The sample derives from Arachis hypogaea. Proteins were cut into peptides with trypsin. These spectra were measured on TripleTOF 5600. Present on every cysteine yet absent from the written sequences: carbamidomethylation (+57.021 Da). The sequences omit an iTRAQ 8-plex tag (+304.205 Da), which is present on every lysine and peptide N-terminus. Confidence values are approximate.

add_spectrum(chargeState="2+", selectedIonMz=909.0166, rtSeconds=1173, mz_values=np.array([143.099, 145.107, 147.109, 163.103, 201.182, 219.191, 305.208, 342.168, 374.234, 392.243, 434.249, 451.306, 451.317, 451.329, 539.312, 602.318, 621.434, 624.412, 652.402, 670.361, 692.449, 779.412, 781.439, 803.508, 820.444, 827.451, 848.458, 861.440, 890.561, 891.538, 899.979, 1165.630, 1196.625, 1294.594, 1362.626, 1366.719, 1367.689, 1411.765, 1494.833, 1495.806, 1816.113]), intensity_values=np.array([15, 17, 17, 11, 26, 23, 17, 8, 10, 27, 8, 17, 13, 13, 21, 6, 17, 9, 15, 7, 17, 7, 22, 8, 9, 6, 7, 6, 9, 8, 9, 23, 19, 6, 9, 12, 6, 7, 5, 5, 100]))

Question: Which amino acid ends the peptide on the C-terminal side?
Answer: Lysine (K).

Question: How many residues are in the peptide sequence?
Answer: It has 11 residues.

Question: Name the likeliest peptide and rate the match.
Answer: SFIEESQAGIK (very high)

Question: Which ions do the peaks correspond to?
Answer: 392.243 = b1 | 451.317 = y1 | 539.312 = b2 | 621.434 = y3 | 624.412 = a3 | 652.402 = b3 | 692.449 = y4 | 781.439 = b4 | 803.508 = y5-NH3 | 1165.630 = y8 | 1196.625 = b8 | 1366.719 = b10

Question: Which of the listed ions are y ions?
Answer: y1, y3, y4 and y8.

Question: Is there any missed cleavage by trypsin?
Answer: None.

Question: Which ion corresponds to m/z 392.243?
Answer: m/z 392.243: b1, the first residue (S), charge 1+.